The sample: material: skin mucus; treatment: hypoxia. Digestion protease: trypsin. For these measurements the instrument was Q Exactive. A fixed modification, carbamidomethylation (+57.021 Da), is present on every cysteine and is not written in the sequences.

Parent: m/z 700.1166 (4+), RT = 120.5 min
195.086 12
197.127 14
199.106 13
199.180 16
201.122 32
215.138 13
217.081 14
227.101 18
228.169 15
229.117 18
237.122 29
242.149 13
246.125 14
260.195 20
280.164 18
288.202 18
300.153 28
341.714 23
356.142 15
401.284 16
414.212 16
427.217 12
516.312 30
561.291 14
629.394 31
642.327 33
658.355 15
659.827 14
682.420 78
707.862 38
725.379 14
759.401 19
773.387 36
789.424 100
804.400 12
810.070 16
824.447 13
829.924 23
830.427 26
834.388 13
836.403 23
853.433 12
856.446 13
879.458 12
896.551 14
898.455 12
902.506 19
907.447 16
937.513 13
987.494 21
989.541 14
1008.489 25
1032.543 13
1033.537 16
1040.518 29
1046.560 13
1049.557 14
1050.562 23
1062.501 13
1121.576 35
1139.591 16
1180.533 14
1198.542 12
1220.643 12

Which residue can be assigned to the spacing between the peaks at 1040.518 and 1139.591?
Gap: 99.073 | Match: valine (V) | Residue mass: 99.068

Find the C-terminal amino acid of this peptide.
R, arginine.

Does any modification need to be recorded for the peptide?
No, none.

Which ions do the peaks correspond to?
707.862 y14^2, 773.387 y15^2, 1121.576 y11, 642.327 y6, 1040.518 b10, 830.427 b16-NH3^2, 1008.489 y10, 829.924 y16^2, 836.403 y8, 987.494 y19^2, 1139.591 b11, 907.447 y9, 810.070 y23^3, 356.142 internal-PEE, 561.291 y11^2, 725.379 b7, 824.447 b8, 242.149 b3, 879.458 y17^2, 1220.643 y12

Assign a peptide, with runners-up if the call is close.
AAVKPEEVSEVIMGHVLTAGHGQNPAR
Certainty: 99%
Close rivals: none